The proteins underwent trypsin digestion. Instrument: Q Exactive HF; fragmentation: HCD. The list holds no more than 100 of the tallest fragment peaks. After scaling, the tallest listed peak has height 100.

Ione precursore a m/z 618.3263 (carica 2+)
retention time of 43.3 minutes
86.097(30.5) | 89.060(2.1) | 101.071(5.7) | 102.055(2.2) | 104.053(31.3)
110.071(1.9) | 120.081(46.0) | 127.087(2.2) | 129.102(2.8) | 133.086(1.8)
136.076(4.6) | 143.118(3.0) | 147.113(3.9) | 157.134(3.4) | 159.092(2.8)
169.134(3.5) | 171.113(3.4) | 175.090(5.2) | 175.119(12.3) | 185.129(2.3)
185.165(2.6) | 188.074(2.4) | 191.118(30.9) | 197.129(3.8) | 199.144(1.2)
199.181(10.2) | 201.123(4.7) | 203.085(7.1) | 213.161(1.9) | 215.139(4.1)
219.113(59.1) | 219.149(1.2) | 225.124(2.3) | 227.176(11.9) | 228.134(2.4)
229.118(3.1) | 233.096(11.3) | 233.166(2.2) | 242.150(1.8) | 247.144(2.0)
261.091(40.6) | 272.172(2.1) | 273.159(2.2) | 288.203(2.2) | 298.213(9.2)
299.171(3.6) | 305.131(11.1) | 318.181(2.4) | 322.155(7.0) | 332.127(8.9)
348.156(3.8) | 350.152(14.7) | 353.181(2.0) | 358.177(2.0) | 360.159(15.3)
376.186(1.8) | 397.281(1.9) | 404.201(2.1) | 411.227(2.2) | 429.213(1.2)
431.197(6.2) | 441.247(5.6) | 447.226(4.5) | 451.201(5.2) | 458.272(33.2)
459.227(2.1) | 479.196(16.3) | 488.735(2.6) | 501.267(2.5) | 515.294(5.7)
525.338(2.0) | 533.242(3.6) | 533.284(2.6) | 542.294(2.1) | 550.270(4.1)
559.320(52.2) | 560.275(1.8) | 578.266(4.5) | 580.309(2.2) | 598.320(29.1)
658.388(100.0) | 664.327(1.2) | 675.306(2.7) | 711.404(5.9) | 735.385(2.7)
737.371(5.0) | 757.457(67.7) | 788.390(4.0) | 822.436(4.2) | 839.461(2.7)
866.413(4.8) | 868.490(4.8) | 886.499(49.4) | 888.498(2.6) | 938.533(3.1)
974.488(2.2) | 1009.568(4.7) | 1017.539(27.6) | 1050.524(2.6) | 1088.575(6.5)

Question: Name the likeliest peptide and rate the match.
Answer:
- FAMEVVTPSVR (99%)

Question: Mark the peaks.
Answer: 175.12 y1, 458.27 y4, 559.32 y5, 658.39 y6, 757.46 y7, 886.50 y8, 1017.54 y9, 1088.58 y10, 219.11 b2, 350.15 b3, 479.20 b4, 578.27 b5, 441.25 y4-NH3, 542.29 y5-NH3, 868.49 y8-H2O, 191.12 a2, 322.16 a3, 451.20 a4, 550.27 a5, 175.09 int AM-CO, 199.14 int VV, 201.12 int VT, 203.09 int AM, 229.12 int EV, 233.10 int ME-CO, 261.09 int ME, 332.13 int AME, 360.16 int MEV, 431.20 int AMEV, 459.23 int MEVV, 102.06 imm. E, 104.05 imm. M, 120.08 imm. F

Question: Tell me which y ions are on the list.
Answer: y1, y4, y5, y6, y7, y8, y9 and y10.

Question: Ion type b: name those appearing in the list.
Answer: b2, b3, b4 and b5.

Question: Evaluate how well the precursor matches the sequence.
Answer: Compared with the calculated m/z (618.3263), the error amounts to 0.0 ppm.